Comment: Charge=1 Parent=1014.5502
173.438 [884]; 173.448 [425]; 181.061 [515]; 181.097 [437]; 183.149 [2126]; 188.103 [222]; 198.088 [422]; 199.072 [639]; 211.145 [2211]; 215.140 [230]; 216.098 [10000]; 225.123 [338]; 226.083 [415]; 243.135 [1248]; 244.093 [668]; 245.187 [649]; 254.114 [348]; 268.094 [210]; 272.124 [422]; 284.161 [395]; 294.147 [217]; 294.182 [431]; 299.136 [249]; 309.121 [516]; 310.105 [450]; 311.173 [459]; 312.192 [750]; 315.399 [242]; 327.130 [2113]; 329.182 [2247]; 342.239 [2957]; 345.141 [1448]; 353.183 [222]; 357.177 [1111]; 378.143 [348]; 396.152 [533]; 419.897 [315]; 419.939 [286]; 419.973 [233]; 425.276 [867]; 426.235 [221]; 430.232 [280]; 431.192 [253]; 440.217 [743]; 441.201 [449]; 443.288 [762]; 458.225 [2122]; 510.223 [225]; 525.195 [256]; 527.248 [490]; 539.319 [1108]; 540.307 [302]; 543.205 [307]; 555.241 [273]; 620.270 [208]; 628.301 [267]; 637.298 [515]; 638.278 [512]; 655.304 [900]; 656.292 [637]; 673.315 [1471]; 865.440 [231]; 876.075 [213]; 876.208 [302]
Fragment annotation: 245.187 [y2 +IL], 342.239 [y3 +P], 443.288 [y4 +T], 216.098 [b2 +SQ], 329.182 [b3 +I], 458.225 [b4 +E], 673.315 [b6 +NT], 425.276 [y4-H2O], 539.319 [y5-H2O], 540.307 [y5-NH3], 440.217 [b4-H2O], 441.201 [b4-NH3], 555.241 [b5-NH3], 655.304 [b6-H2O], 656.292 [b6-NH3], 865.440 [b8-H2O], 188.103 [a2], 430.232 [a4], 183.149 [int. PI-CO], 211.145 [int. PI], 215.140 [int. IE-CO], 225.123 [int. IE-H2O], 226.083 [int. EN-H2O], 243.135 [int. IE], 244.093 [int. EN], 294.182 [int. TPI-H2O], 312.192 [int. TPI], 327.130 [int. ENT-H2O], 345.141 [int. ENT], 357.177 [int. IEN], 426.235 [int. NTPI]
Proposed peptide: SQIENTPIL
Reliability: high, 99%
PTMs: none; Monoisotopic mass: 1013.5393 Da; Mass error: +3.5 ppm; Intensity explained: 76%; Bond coverage: 6 of 8; Source protein: Iron-responsive element-binding protein 2 (IREB2, P48200); Location: 192-200; Species: Homo sapiens; Precursor neutral mass: 1013.543 Da

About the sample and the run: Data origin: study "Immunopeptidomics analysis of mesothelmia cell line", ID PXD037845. Sampled organism(s): Homo sapiens. Take into account that no protease digestion was applied to these peptides. Instrument | Orbitrap Fusion.